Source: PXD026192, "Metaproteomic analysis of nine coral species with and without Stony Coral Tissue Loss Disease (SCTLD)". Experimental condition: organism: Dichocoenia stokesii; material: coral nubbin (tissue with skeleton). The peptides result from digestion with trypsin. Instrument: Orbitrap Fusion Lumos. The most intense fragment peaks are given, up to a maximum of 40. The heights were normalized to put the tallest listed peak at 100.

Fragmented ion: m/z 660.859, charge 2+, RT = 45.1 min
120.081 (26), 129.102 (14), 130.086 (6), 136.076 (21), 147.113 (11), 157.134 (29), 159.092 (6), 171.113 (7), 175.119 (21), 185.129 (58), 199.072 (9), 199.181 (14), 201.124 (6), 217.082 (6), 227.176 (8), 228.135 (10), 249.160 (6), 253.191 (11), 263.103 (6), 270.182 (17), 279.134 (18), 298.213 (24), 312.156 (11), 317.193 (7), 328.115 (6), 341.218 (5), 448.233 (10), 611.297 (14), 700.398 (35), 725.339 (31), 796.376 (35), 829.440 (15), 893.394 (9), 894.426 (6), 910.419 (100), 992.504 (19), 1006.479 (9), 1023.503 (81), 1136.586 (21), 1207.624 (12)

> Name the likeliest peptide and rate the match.
IAILNANYMAAR 0.99

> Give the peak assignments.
{"136.076": "Imm-Y", "157.134": "a2", "175.119": "y1", "185.129": "b2", "199.181": "IL-28 internal", "227.176": "IL internal", "228.135": "LN internal", "298.213": "b3", "317.193": "y3", "341.218": "ILN internal", "448.233": "y4", "611.297": "y5", "725.339": "y6", "796.376": "y7", "893.394": "y8-17", "910.419": "y8", "1006.479": "y9-17", "1023.503": "y9", "1136.586": "y10", "1207.624": "y11"}